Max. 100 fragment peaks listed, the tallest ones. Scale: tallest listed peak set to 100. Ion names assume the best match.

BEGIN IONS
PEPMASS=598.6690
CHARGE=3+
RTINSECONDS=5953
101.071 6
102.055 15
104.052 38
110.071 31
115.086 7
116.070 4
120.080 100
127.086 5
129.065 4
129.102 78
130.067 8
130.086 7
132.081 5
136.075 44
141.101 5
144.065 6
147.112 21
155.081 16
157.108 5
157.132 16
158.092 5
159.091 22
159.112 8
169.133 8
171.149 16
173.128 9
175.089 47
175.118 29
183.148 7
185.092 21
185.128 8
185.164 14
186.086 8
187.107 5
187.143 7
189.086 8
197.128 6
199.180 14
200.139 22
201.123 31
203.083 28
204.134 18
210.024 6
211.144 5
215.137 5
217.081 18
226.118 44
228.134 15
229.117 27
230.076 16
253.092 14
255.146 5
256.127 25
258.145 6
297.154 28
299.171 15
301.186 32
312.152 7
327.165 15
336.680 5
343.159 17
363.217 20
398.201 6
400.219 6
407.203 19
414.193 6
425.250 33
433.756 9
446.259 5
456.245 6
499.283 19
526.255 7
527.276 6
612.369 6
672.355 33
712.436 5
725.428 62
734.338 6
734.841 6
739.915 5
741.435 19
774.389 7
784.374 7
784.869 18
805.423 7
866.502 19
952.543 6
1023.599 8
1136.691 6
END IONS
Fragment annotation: y1 (147.112), y2 (204.134), y3 (301.186), y7 (725.428), y7++ (363.217), y9 (952.543), y10 (1023.599), y14++ (739.915), b2 (203.083), y1-H2O (129.102), y1-NH3 (130.086), y2-NH3 (187.107), a2 (175.089), internal-PQA (297.154), internal-LAN (299.171), internal-LDN (343.159), internal-ALDN (414.193), internal-PQAK (425.250), internal-LDNL (456.245), imm. Q (101.071), imm. M (104.052)
Sequences that fit: {"MALDNLLANLPQAKPGK": 0.99}
PTMs: none; Theoretical neutral mass: 1792.9869 Da; Precursor error: -1.0 ppm; Matched intensity: 34%; Backbone bonds with an ion: 8 of 16; Source protein: GTPase-activating protein and VPS9 domain-containing protein 1 (Gapvd1, Q6PAR5); Observed mass: 1792.985 Da

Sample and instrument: This sample is of Mus musculus origin. Conditions of this sample: strain: RAW264.7; material: small extracellular vesicles from maturing osteoclasts; treatment: RANKL 100 ng/mL and M-CSF 10 ng/mL; medium: alpha-MEM with 10% FBS; extract: 100,000 g pellet, tryptic digest. Enzyme used for proteolysis: trypsin. The instrument was Q Exactive.